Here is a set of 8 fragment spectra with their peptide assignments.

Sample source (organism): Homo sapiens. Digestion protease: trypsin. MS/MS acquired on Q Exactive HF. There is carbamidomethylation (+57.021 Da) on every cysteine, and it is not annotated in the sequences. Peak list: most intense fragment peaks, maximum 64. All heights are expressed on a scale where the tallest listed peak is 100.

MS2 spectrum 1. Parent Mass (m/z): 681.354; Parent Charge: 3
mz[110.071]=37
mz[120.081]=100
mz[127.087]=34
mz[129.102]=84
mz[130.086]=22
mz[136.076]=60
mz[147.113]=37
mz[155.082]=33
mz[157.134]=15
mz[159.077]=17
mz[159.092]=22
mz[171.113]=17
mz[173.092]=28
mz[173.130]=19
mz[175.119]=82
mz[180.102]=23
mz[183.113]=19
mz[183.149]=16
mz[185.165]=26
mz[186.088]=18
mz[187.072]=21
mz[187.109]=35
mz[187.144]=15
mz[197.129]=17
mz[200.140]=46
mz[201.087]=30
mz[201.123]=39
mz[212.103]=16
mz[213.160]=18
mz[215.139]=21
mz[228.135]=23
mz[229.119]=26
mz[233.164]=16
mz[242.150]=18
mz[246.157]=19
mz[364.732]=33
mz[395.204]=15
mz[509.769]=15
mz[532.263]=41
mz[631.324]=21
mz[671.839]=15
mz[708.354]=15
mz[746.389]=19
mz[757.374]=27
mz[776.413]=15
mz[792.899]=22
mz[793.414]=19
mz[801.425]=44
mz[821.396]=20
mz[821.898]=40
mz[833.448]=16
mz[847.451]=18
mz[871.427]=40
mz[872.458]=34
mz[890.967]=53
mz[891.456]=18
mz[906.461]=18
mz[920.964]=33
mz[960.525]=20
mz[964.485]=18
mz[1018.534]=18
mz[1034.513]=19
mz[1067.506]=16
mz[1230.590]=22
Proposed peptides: {"GPGGALVFLDNEAGLVHGYR": "90%"}
Monoisotopic mass: 2041.0381 Da; Cleavages seen: 9 of 19; Source protein: Four-jointed box protein 1 (FJX1, Q86VR8); Observed mass: 2041.040 Da
Ion assignments:
| m/z | ion |
|---|---|
| 110.07 | H immonium |
| 120.08 | F immonium |
| 127.09 | a2 |
| 136.08 | Y immonium |
| 155.08 | b2 |
| 175.12 | y1 |
| 186.09 | int. GGA |
| 212.10 | b3 |
| 242.15 | int. GAL |
| 395.20 | y3 |
| 532.26 | y4 |
| 631.32 | y5 |
| 801.43 | y7 |
| 872.46 | y8 |
| 1230.59 | y11 |

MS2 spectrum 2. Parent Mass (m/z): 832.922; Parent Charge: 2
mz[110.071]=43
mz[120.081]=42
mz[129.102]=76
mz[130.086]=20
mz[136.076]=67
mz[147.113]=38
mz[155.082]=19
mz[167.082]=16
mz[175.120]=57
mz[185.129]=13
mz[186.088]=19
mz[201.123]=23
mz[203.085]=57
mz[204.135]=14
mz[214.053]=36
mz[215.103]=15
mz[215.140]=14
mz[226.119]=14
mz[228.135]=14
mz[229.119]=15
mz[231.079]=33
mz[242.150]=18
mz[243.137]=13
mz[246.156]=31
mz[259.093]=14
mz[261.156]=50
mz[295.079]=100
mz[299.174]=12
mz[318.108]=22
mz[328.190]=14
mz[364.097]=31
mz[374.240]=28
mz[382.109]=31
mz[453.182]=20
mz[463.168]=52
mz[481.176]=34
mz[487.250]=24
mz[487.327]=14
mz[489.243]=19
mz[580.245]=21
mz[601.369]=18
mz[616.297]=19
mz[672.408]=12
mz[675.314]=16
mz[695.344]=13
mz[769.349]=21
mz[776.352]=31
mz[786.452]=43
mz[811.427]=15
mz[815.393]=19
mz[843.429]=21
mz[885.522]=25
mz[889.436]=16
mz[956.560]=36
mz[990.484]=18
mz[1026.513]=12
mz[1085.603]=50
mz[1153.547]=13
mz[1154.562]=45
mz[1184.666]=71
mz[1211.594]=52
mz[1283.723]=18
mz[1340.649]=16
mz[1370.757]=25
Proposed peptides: {"M(+15.99)M(+15.99)SVVEAVNANIINK": "99%"}
Monoisotopic mass: 1663.8273 Da; Cleavages seen: 13 of 14; Source protein: Isoform 3 of Dystonin (DST, Q03001-3); Observed mass: 1663.829 Da
Ion assignments:
| m/z | ion |
|---|---|
| 129.10 | y1-H2O |
| 130.09 | y1-NH3 |
| 147.11 | y1 |
| 231.08 | b2-CH4SO |
| 261.16 | y2 |
| 295.08 | b2 |
| 299.17 | int. ANI |
| 328.19 | int. VVE |
| 364.10 | b3-H2O |
| 374.24 | y3 |
| 382.11 | b3 |
| 453.18 | a4 |
| 463.17 | b4-H2O |
| 481.18 | b4 |
| 487.33 | y4 |
| 580.25 | b5 |
| 601.37 | y5 |
| 672.41 | y6 |
| 786.45 | y7 |
| 815.39 | b8-CH4SO |
| 885.52 | y8 |
| 956.56 | y9 |
| 1085.60 | y10 |
| 1184.67 | y11 |
| 1283.72 | y12 |
| 1370.76 | y13 |

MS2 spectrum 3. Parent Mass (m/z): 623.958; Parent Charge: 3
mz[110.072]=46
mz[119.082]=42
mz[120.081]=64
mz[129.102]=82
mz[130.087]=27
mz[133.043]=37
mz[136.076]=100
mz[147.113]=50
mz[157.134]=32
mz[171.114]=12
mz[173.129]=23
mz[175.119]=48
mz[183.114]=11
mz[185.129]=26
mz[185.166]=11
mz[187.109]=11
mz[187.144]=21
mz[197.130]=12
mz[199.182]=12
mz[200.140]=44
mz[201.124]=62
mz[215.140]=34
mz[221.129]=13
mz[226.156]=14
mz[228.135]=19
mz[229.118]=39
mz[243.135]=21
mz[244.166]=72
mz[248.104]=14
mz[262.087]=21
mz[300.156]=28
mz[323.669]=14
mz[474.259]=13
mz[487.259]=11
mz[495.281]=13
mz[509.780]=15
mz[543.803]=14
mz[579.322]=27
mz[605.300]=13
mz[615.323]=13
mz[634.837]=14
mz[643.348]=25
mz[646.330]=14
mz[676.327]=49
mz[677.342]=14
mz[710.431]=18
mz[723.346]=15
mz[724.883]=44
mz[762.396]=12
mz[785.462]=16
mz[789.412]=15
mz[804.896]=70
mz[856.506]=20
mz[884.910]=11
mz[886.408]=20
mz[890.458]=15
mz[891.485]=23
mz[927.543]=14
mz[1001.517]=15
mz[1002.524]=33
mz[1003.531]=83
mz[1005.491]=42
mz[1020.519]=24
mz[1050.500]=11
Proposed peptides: {"TCCYQALLVDEERGR": "99%"}
Monoisotopic mass: 1868.8509 Da; Cleavages seen: 9 of 14; Source protein: Semaphorin-3B (SEMA3B, Q13214); Observed mass: 1868.852 Da
Ion assignments:
| m/z | ion |
|---|---|
| 133.04 | C(cam) immonium |
| 136.08 | Y immonium |
| 175.12 | y1 |
| 262.09 | b2 |
| 323.67 | y5^2+ |
| 487.26 | y8^2+ |
| 543.80 | y9^2+ |
| 579.32 | y10^2+ |
| 634.84 | y11-NH3^2+ |
| 643.35 | y11^2+ |
| 646.33 | y5 |
| 724.88 | y12^2+ |
| 804.90 | y13^2+ |
| 884.91 | y14^2+ |

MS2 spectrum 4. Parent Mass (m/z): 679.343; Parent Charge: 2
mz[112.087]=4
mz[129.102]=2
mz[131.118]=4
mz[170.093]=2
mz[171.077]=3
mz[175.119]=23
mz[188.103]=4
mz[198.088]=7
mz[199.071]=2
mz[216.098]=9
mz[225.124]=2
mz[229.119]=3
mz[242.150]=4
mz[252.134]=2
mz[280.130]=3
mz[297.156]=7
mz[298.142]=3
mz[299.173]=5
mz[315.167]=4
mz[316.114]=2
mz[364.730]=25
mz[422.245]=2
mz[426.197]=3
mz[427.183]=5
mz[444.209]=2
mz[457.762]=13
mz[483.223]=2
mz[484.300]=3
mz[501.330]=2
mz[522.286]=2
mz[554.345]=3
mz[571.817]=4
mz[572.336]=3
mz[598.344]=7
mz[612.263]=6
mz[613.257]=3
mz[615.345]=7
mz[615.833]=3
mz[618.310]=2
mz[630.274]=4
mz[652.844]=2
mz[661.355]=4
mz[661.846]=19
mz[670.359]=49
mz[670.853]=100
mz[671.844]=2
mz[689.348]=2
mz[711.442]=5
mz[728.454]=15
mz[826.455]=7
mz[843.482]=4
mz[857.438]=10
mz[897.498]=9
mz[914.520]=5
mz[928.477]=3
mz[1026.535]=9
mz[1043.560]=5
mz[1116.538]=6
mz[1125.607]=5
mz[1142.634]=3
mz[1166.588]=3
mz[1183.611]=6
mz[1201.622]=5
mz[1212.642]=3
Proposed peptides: {"LQGMAPAAGADLDK": "90%"}
Monoisotopic mass: 1356.6708 Da; Cleavages seen: 6 of 13; Source protein: Collagen alpha-1(XVII) chain (COL17A1, Q9UMD9); Observed mass: 1356.671 Da
Ion assignments:
| m/z | ion |
|---|---|
| 129.10 | y1-H2O |
| 225.12 | b2-NH3 |
| 242.15 | b2 |
| 299.17 | b3 |
| 618.31 | y6 |
| 689.35 | y7 |
| 857.44 | y9 |
| 928.48 | y10 |
| 1116.54 | y12 |

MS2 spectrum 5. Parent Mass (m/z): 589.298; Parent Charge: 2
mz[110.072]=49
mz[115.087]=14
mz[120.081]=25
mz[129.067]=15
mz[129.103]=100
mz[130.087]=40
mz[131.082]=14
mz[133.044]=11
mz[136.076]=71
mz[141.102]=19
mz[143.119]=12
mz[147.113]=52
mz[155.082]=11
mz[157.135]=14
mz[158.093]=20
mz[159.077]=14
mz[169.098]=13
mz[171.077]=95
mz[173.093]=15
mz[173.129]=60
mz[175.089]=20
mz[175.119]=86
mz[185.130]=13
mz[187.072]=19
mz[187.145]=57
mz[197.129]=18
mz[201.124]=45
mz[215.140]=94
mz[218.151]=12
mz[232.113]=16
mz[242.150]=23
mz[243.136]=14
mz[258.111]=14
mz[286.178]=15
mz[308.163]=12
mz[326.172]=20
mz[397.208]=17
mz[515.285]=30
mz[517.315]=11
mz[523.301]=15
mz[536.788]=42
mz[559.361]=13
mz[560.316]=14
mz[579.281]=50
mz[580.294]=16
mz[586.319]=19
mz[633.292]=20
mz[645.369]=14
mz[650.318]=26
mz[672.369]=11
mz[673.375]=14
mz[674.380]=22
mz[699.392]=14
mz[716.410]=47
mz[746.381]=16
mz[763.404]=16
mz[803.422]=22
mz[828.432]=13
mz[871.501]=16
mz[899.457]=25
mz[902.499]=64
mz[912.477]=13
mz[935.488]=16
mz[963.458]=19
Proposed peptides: {"TLAAEM(+15.99)QELR": "90%"}
Monoisotopic mass: 1176.5809 Da; Cleavages seen: 4 of 9; Source protein: Cell cycle and apoptosis regulator protein 2 (CCAR2, Q8N163); Observed mass: 1176.581 Da
Ion assignments:
| m/z | ion |
|---|---|
| 158.09 | y1-NH3 |
| 175.12 | y1 |
| 187.15 | a2 |
| 197.13 | b2-H2O |
| 215.14 | b2 |
| 286.18 | b3 |
| 580.29 | parent-H2O^2+ |
| 633.29 | b6 |
| 899.46 | y8-CH4SO |
| 963.46 | y8 |

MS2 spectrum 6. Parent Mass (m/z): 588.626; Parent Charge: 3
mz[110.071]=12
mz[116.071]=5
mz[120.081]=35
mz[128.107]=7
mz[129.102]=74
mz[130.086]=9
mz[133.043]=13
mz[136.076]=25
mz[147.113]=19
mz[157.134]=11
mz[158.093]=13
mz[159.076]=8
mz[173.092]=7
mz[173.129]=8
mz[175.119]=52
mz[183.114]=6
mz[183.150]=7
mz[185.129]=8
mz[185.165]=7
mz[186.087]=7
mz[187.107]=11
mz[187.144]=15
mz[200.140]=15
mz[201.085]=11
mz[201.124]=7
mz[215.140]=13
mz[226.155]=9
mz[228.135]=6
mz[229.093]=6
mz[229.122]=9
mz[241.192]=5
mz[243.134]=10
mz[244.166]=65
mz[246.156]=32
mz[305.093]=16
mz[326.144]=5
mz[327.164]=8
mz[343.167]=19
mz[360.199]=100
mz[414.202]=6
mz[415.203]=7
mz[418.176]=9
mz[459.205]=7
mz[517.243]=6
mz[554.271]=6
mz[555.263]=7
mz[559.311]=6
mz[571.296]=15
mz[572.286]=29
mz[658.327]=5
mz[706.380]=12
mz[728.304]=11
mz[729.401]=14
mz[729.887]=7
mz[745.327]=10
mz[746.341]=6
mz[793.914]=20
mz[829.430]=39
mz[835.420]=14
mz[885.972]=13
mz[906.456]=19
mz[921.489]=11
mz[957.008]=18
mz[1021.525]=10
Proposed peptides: {"SGCIVNNLAEFTVDPK": "99%"}
Monoisotopic mass: 1762.8560 Da; Cleavages seen: 10 of 15; Source protein: Filamin-B (FLNB, O75369); Observed mass: 1762.856 Da
Ion assignments:
| m/z | ion |
|---|---|
| 120.08 | F immonium |
| 129.10 | y1-H2O |
| 130.09 | y1-NH3 |
| 133.04 | C(cam) immonium |
| 147.11 | y1 |
| 226.16 | y2-H2O |
| 244.17 | y2 |
| 305.09 | b3 |
| 418.18 | b4 |
| 517.24 | b5 |
| 559.31 | y5 |
| 706.38 | y6 |
| 728.30 | b7-NH3 |
| 745.33 | b7 |
| 835.42 | y7 |
| 906.46 | y8 |

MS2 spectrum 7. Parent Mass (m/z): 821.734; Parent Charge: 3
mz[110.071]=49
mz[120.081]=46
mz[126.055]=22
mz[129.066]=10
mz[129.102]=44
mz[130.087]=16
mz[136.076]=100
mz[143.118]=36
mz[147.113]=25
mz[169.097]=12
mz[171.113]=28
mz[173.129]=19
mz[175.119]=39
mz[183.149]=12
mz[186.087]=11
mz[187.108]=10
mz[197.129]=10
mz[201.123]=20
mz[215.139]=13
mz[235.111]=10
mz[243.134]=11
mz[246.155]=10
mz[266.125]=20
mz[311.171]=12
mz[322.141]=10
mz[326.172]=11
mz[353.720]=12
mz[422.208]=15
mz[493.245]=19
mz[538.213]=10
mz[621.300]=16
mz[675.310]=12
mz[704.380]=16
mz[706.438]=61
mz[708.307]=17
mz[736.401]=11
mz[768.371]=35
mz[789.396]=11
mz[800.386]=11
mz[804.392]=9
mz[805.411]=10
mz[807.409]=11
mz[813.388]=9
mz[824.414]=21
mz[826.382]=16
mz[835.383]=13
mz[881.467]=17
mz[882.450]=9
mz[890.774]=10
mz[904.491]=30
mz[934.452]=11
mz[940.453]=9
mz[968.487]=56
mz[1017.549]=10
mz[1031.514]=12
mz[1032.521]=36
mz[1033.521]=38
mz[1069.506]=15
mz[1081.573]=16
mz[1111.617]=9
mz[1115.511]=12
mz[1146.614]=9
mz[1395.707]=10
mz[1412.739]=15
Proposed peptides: {"AVTGYTDPYTGQQISLFQAM(+15.99)QK": "90%"}
Monoisotopic mass: 2462.1788 Da; Cleavages seen: 8 of 21; Source protein: Epiplakin (EPPK1, P58107); Observed mass: 2462.180 Da
Ion assignments:
| m/z | ion |
|---|---|
| 120.08 | F immonium |
| 129.10 | y1-H2O |
| 130.09 | y1-NH3 |
| 136.08 | Y immonium |
| 143.12 | a2 |
| 147.11 | y1 |
| 171.11 | b2 |
| 311.17 | b4-H2O |
| 322.14 | int. TGY |
| 422.21 | y3 |
| 493.25 | y4 |
| 621.30 | y5 |
| 675.31 | int. PYTGQQ |
| 768.37 | y6 |
| 904.49 | y8-CH4SO |
| 968.49 | y8 |
| 1081.57 | y9 |

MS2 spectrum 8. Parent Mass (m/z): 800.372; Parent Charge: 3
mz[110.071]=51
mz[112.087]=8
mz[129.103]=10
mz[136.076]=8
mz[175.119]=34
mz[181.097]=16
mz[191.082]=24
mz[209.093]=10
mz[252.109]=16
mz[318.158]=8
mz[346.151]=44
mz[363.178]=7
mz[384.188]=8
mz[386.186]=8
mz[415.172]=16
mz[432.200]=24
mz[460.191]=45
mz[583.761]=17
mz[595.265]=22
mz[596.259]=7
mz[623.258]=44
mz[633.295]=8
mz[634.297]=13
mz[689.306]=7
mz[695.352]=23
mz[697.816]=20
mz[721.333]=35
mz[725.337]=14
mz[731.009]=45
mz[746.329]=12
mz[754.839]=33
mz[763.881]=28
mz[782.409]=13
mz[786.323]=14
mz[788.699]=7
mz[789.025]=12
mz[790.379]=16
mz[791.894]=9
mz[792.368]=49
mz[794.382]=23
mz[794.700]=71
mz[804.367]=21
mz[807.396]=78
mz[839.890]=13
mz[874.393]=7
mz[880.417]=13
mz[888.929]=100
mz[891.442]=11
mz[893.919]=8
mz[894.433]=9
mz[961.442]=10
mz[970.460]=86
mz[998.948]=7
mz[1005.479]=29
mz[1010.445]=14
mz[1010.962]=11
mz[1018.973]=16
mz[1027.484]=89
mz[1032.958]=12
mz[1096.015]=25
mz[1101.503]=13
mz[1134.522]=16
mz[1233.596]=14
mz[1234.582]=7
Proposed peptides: {"(-17.03)-QPHNYYSHRVENVASSSGPMR": "99%"}
Monoisotopic mass: 2398.0873 Da; Cleavages seen: 16 of 20; Source protein: Laminin subunit beta-3 (LAMB3, Q13751); Observed mass: 2398.094 Da
Ion assignments:
| m/z | ion |
|---|---|
| 110.07 | H immonium |
| 112.09 | R-NH3 immonium |
| 136.08 | Y immonium |
| 175.12 | y1 |
| 181.10 | a2 |
| 191.08 | b2-H2O |
| 209.09 | b2 |
| 252.11 | int. HN |
| 318.16 | a3 |
| 346.15 | b3 |
| 386.19 | y3-NH3 |
| 415.17 | int. HNY |
| 432.20 | a4 |
| 460.19 | b4 |
| 583.76 | b9^2+ |
| 595.27 | a5 |
| 623.26 | b5 |
| 633.30 | b10^2+ |
| 634.30 | y6 |
| 689.31 | b11-NH3^2+ |
| 695.35 | y13^2+ |
| 697.82 | b11^2+ |
| 721.33 | y7 |
| 731.01 | y19^3+ |
| 746.33 | b12-NH3^2+ |
| 754.84 | b12^2+ |
| 763.88 | y14^2+ |
| 786.32 | b6 |
| 792.37 | y8 |
| 794.70 | parent-NH3^3+ |
| 804.37 | b13^2+ |
| 807.40 | y15^2+ |
| 839.89 | b14^2+ |
| 880.42 | y16-NH3^2+ |
| 888.93 | y16^2+ |
| 891.44 | y9 |
| 961.44 | b17-H2O^2+ |
| 970.46 | y17^2+ |
| 998.95 | b18^2+ |
| 1005.48 | y10 |
| 1018.97 | y18-NH3^2+ |
| 1027.48 | y18^2+ |
| 1096.02 | y19^2+ |
| 1134.52 | y11 |
| 1233.60 | y12 |